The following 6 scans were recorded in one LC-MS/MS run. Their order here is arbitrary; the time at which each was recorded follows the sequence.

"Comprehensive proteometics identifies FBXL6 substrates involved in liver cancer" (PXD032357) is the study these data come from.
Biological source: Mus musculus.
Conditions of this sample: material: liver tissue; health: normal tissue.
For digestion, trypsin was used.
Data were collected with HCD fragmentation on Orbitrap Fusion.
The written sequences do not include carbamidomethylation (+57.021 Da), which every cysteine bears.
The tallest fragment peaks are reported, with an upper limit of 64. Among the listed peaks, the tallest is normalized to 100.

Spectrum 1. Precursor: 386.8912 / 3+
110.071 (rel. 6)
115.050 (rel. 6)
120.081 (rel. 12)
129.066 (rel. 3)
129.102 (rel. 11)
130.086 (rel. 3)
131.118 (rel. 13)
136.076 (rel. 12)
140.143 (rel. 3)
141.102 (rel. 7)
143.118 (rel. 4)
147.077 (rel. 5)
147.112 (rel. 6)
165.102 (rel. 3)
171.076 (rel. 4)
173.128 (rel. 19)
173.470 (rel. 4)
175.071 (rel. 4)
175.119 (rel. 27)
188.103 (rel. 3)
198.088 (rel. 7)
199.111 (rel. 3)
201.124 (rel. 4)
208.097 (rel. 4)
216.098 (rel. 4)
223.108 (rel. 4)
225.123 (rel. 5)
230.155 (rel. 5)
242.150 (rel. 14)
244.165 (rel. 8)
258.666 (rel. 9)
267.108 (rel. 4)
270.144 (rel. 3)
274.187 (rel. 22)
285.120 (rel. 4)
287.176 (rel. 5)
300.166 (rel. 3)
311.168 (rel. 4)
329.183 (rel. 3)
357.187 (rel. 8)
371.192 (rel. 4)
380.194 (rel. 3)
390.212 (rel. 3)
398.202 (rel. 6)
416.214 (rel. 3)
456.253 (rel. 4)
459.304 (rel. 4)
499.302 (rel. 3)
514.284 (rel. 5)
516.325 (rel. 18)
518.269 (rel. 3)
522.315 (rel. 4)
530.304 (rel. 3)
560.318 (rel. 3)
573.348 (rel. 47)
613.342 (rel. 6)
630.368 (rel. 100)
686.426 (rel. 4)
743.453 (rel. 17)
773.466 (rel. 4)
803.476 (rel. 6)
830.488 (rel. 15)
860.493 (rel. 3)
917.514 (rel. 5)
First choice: IQSSLGGK(gg)VR, 99%
Annotation:
y1	175.119
y2	274.187
y3	516.325
y3²⁺	258.666
y4	573.348
y4²⁺	287.176
y5	630.368
y6	743.453
y7	830.488
y8	917.514
b2	242.150
b3	329.183
b4	416.214
y3-NH3	499.302
y5-NH3	613.342
y9-H2O²⁺	514.284
b2-NH3	225.123
b3-H2O	311.168
b4-H2O	398.202
internal GG	115.050
internal SS-CO	147.077
internal SL-CO	173.128
internal SS	175.071
internal QS-CO	188.103
internal QS-H2O	198.088
internal SL	201.124
internal QS	216.098
internal GK(gg)	300.166
internal GGK(gg)	357.187
internal GGK(gg)V	456.253
tR = 6.2 min

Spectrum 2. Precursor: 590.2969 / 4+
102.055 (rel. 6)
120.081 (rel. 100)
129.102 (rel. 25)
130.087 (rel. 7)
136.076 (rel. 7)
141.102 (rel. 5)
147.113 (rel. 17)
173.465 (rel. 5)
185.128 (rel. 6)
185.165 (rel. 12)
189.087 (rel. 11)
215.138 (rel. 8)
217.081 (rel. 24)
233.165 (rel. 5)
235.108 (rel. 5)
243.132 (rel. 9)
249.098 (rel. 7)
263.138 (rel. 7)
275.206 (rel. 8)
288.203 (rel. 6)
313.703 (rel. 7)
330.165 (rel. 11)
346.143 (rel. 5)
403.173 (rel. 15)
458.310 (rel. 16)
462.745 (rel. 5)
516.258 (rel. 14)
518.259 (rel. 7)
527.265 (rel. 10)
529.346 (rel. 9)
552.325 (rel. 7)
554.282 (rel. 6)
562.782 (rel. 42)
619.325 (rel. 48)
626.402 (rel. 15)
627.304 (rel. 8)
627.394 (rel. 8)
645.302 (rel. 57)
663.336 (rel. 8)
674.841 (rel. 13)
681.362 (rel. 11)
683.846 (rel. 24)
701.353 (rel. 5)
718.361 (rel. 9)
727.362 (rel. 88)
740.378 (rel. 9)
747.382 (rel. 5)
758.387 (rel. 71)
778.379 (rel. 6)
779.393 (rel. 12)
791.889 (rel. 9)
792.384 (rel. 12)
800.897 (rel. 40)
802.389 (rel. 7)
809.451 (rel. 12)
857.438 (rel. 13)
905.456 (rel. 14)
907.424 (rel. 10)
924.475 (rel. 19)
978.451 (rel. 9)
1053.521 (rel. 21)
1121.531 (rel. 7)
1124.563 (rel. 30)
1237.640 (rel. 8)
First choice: K(gg)CLELFSELAEDKENYKK, 99%
Annotation:
y1	147.113
y2	275.206
y5	681.362
y6	809.451
y7	924.475
y7²⁺	462.745
y8	1053.521
y8²⁺	527.265
y9	1124.563
y9²⁺	562.782
y10	1237.640
y10²⁺	619.325
y11²⁺	683.846
y12²⁺	727.362
y13²⁺	800.897
y14²⁺	857.438
b2	403.173
b3	516.258
b4	645.302
b5	758.387
b6	905.456
b8	1121.531
y1-H2O	129.102
y1-NH3	130.087
y8-H2O²⁺	518.259
y11-H2O²⁺	674.841
y12-H2O²⁺	718.361
y13-H2O²⁺	791.889
y13-NH3²⁺	792.384
b5-H2O	740.378
internal LA	185.128
internal SE-CO	189.087
internal LE-CO	215.138
internal SE	217.081
internal FS	235.108
internal LE	243.132
internal SEL	330.165
imm(E)	102.055
imm(F)	120.081
imm(Y)	136.076
tR = 25.9 min

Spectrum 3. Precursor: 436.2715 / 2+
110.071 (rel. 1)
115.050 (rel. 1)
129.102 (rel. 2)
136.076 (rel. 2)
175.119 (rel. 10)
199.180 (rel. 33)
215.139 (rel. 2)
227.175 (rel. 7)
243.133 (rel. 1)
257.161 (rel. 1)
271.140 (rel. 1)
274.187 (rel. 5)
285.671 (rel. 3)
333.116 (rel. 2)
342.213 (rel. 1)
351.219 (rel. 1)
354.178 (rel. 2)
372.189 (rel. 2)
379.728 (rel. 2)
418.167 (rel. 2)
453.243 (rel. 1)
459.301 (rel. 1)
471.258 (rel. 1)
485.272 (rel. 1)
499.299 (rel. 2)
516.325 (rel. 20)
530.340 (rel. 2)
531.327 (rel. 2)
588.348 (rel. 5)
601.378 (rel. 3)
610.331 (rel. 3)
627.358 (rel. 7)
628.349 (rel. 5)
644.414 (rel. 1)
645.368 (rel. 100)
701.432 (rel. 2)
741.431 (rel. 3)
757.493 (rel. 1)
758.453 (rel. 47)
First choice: LLEGRGVK, 99%
Annotation:
y4	459.301
y5	516.325
y6	645.368
y7	758.453
y7²⁺	379.728
b2	227.175
y1-H2O	129.102
y5-NH3	499.299
y6-H2O	627.358
y7-NH3	741.431
a2	199.180
internal LE-CO	215.139
internal LE	243.133
tR = 6.1 min

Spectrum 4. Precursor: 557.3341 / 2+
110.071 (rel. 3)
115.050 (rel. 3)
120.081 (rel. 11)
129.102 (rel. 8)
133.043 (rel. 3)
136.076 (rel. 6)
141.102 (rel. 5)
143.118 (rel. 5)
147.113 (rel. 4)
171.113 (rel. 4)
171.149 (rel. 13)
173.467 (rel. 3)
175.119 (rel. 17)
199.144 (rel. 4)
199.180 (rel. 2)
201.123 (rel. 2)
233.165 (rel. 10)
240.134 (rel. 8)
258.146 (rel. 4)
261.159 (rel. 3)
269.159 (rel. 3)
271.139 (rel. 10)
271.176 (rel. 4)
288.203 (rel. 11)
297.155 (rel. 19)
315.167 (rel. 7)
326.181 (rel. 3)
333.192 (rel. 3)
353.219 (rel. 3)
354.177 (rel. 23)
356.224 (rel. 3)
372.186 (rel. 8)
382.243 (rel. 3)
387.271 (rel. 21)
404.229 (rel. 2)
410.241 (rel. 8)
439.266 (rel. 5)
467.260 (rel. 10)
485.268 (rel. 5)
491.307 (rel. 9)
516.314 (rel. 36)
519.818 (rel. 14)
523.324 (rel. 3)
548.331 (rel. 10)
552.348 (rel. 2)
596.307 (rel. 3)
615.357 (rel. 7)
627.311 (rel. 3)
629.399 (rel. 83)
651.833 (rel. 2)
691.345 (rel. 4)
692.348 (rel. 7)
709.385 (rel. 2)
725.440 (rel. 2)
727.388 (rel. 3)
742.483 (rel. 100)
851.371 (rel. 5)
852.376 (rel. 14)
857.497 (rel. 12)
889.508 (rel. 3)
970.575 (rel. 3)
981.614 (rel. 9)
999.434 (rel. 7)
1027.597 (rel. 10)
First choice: EK(gg)ILEVIR, 99%
Annotation:
y1	175.119
y2	288.203
y3	387.271
y4	516.314
y5	629.399
y6	742.483
b2	372.186
b3	485.268
y2-NH3	271.176
b2-H2O	354.177
b3-H2O	467.260
b5-H2O	709.385
precursor-H2O²⁺	548.331
tR = 17.5 min

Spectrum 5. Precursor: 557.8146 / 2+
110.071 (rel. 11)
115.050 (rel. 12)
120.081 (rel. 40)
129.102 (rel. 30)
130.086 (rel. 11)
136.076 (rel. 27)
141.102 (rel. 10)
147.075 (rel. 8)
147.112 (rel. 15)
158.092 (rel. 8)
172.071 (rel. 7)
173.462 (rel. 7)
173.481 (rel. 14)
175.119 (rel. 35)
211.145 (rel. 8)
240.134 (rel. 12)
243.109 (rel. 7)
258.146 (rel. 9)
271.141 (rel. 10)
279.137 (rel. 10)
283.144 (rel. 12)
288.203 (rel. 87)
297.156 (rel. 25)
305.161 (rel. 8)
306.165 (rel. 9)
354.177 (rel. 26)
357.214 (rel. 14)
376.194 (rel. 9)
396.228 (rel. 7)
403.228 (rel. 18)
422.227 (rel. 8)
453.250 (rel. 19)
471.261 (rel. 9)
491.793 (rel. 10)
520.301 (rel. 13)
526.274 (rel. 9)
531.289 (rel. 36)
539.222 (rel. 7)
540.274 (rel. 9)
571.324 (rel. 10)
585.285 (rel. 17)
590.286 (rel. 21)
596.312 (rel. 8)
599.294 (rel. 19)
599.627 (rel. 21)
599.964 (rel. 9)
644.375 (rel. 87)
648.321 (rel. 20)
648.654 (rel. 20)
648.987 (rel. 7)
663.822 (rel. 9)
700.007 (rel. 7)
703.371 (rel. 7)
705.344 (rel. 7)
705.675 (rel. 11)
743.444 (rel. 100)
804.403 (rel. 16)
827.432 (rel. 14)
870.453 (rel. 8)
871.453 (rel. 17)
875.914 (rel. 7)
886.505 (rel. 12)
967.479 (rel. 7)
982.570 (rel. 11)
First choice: EK(gg)VLQDIR, 99%
Annotation:
y1	175.119
y2	288.203
y3	403.228
y4	531.289
y5	644.375
y6	743.444
b3	471.261
b6	827.432
y1-NH3	158.092
b2-H2O	354.177
b3-H2O	453.250
tR = 9.7 min

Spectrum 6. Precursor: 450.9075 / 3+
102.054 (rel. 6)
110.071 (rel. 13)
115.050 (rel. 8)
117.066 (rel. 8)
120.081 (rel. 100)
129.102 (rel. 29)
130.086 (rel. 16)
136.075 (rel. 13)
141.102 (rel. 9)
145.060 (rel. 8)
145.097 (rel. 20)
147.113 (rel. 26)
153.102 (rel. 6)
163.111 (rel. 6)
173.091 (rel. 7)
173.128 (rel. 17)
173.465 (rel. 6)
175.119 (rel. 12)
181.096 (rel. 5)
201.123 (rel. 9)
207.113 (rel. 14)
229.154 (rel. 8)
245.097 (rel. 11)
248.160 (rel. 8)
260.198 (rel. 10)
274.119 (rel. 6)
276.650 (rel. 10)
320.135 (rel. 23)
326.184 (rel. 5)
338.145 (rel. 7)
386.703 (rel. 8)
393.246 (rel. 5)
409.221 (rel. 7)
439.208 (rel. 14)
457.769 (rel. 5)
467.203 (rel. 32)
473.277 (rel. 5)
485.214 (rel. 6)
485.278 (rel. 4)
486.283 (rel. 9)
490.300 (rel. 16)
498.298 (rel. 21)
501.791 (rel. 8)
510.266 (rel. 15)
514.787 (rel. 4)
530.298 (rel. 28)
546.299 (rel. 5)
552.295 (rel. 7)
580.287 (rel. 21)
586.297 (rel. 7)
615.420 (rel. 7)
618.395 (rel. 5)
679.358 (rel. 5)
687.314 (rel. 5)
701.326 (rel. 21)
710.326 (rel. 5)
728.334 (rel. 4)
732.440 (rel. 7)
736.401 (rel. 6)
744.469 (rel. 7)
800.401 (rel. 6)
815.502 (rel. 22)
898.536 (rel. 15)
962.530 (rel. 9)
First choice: GSFPM(ox)AEK(gg)IIK, 99%
Annotation:
y1	147.113
y2	260.198
y4	615.420
y5	744.469
y6	815.502
y7	962.530
y8²⁺	530.298
b2	145.060
y1-H2O	129.102
y1-NH3	130.086
y7-CH4SO	898.536
y8-CH4SO²⁺	498.298
b3-H2O	274.119
a2	117.066
internal PM(ox)AEK(gg)	687.314
internal PM(ox)AEK(gg)I	800.401
imm(E)	102.054
imm(F)	120.081
tR = 16.7 min